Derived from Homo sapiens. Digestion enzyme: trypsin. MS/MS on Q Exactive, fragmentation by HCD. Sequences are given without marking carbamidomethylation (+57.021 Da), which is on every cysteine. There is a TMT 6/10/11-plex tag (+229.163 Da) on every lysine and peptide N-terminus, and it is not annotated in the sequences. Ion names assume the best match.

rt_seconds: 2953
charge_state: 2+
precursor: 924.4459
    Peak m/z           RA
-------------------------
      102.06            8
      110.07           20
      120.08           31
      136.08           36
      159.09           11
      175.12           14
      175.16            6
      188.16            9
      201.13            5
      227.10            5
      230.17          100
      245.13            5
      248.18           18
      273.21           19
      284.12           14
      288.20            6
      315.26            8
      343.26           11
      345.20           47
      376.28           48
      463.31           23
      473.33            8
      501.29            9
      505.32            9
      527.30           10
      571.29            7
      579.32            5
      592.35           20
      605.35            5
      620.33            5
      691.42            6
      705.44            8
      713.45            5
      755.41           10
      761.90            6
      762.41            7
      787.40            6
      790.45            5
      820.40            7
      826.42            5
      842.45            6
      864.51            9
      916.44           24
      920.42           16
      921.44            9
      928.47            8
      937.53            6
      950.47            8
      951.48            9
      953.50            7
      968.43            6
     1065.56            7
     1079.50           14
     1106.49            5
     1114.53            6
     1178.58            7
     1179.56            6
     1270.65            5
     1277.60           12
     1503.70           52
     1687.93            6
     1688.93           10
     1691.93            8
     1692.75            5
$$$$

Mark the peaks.
y_1 +R (175.12), y_7 (928.47), y_9 +GE (1114.53), y_10 +Y (1277.60), y_12 +PE (1503.70), b_1 +D (345.20), b_3 +PE (571.29), b_6 +YGE (920.42), b_7 +W (1106.49), y_2-NH3 (245.13), imm. E (102.06), imm. F (120.08), imm. Y (136.08), imm. W (159.09), tag ion (230.17)

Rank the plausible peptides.
DPEYGEWFGYLSR
Reliability: 99%

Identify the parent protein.
N-acylglucosamine 2-epimerase (RENBP, P51606), residues 362 to 374.

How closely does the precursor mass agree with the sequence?
The calculated m/z is 924.4437, so the error is +2.3 ppm.

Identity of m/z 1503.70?
m/z 1503.70 represents y_12, namely the last 12 residues (PEYGEWFGYLSR), charge 1+.